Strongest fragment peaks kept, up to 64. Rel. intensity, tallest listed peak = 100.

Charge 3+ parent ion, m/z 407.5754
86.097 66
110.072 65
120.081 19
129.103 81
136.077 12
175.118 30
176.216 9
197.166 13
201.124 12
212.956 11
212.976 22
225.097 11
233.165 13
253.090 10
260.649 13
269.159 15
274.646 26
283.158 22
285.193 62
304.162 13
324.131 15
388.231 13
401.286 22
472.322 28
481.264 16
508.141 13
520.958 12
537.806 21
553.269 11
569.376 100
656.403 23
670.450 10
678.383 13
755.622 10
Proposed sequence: KIADHSPALLR (near certain, 99%)
Molecular formula: C54H93N17O15; Cleavages seen: 5 of 10; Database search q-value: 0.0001; Species: Bos taurus
Labelled peaks:
mz,ion
86.097,immonium L/I
110.072,immonium H
175.118,y1
225.097,internal-HS
253.090,internal-DH
274.646,b5-NH3 2+
283.158,b5 2+
285.193,y5 2+
324.131,internal-ADH
388.231,y7-H2O 2+
401.286,y3
472.322,y4
481.264,y9-H2O 2+
537.806,y10-H2O 2+
569.376,y5
656.403,y6

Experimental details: The origin of the sample is Bos taurus. Experimental condition: strain: German Holstein; material: kidney cortex and medulla; medium: total mixed ration, 15% crude protein. Cleaved with trypsin. Tandem mass spectra were obtained on Q Exactive HF.